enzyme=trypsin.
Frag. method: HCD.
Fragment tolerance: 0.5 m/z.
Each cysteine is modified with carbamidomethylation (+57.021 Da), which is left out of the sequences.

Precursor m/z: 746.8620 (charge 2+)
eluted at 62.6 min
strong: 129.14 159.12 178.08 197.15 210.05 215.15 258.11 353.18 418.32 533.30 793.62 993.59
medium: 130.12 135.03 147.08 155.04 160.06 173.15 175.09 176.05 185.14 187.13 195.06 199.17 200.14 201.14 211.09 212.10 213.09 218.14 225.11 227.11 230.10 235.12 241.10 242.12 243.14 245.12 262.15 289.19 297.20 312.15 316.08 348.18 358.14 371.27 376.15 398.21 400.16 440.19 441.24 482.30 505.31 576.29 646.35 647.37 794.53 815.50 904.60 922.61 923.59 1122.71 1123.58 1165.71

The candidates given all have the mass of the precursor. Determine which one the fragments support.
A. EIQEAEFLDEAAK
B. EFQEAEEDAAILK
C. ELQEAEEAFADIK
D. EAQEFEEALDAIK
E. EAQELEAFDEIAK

The answer is A.

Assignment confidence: 0.99
Ion assignments: 129.14 y1-H2O; 147.08 y1; 201.14 y2-NH3; 215.15 a2; 218.14 y2; 225.11 b2-H2O; 289.19 y3; 353.18 b3-H2O; 371.27 b3; 418.32 y4; 482.30 b4-H2O; 533.30 y5; 646.35 y6; 793.62 y7; 794.53 y7 13C; 904.60 y8-H2O; 922.61 y8; 923.59 y8 13C; 993.59 y9; 1122.71 y10; 1123.58 y10 13C